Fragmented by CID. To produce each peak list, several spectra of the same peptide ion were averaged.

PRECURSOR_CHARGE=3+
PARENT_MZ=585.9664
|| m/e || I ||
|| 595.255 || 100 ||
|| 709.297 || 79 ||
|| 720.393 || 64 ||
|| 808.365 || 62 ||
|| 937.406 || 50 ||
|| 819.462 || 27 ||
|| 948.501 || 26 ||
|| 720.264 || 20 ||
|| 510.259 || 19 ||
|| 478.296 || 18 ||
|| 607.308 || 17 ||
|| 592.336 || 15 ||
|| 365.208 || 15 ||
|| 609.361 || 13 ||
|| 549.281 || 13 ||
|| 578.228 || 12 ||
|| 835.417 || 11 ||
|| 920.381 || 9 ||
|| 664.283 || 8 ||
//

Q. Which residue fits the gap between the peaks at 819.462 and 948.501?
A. The distance between the peaks is 129.039, which fits the residue mass of glutamate (E), 129.043.

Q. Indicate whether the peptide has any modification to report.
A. Yes. Modification(s): carbamidomethylation on C14.

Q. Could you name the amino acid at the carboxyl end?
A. Arginine (R)

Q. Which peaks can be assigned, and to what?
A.
  595.255 y4
  709.297 y5 +N
  808.365 y6 +V
  937.406 y7 +E
  478.296 b5
  592.336 b6 +N
  720.393 b7 +Q
  819.462 b8 +V
  948.501 b9 +E
  578.228 y4-17
  920.381 y7-17
  365.208 internal-PPAV
  510.259 internal-PAVNQ
  607.308 internal-PPAVNQ

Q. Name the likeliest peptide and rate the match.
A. IPPAVNQVEVNPYC[Carbamidomethyl]R
Probability correct: 0.99

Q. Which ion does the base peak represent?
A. The peak at m/z 595.255 comes from y4, that is, the last 4 residues (PYCR), charge 1+.

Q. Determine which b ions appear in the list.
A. b5, b6, b7, b8 and b9.

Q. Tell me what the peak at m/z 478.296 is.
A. The annotation at m/z 478.296 is b5, which stands for the first 5 residues (IPPAV), charge 1+.

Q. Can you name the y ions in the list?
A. y4, y5, y6 and y7.